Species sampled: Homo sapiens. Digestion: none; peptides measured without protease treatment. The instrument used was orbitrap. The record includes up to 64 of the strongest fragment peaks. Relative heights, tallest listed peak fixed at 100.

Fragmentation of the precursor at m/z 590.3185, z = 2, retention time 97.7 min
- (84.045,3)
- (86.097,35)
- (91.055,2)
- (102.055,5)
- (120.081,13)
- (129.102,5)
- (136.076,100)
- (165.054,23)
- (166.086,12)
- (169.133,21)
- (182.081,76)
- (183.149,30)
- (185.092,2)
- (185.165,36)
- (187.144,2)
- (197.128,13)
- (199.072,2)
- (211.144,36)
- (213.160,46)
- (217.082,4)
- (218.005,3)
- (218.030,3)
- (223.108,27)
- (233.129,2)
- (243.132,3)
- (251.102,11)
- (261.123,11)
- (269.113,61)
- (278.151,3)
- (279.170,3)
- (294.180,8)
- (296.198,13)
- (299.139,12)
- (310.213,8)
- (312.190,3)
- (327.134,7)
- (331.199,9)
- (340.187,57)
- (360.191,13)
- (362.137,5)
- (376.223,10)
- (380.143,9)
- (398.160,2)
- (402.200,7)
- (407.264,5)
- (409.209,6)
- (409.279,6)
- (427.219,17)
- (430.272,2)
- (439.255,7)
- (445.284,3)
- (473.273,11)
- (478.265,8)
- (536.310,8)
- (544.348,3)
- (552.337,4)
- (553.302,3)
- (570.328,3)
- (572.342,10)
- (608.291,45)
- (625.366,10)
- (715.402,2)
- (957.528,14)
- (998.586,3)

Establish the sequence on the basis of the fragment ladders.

The precursor, m/z 590.3185 with charge state 2+, has neutral mass 1178.622 Da.

We read the y series from the C-terminus, starting from water plus a proton (19.018):
y1 182.081: +163.063 = Y
y2 269.113: +87.032 = S
y3 398.160: +129.047 = E
y5 608.291: +210.131 = possibly L/I + P
Final y -> MH+: 571.34 = residues not identified by this step

Take a proton (1.007) as the start and read the b series from the N-terminus:
b2 213.160: +212.153 = possibly L/I + V
b3 376.223: +163.063 = Y
b4 473.273: +97.050 = P
b5 572.342: +99.069 = V

These singly charged ions give only part of the sequence: [gap 212.153]YPV[gap 210.131]ESY.

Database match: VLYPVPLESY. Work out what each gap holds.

VL weighs 212.152, for the gap of 212.153.
PL weighs 210.137, for the gap of 210.131.
Total: 1178.622 Da calculated, 1178.622 Da from the precursor.

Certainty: very high
Matched peaks: 136.076 [Y immonium] | 182.081 [y1+] | 269.113 [y2+] | 340.187 [internal-PLE] | 213.160 [b2+] | 608.291 [y5+] | 211.144 [internal-PL] | 185.165 [a2+] | 86.097 [L/I immonium] | 183.149 [internal-PL-CO] | 169.133 [internal-PV-CO] | 427.219 [internal-PLES] | 197.128 [internal-PV] | 360.191 [internal-YPV] | 251.102 [y2-H2O+] | 261.123 [internal-YP] | 473.273 [b4+] | 572.342 [b5+] | 376.223 [b3+] | 380.143 [y3-H2O+] | 294.180 [internal-PVP] | 536.310 [internal-PVPLE] | 310.213 [internal-VPL] | 439.255 [internal-VPLE] | 102.055 [E immonium] | 407.264 [internal-PVPL] | 217.082 [internal-ES] | 84.045 [E-H2O immonium] | 544.348 [a5+] | 243.132 [internal-LE] | 398.160 [y3+] | 199.072 [internal-ES-H2O] | 233.129 [internal-YP-CO]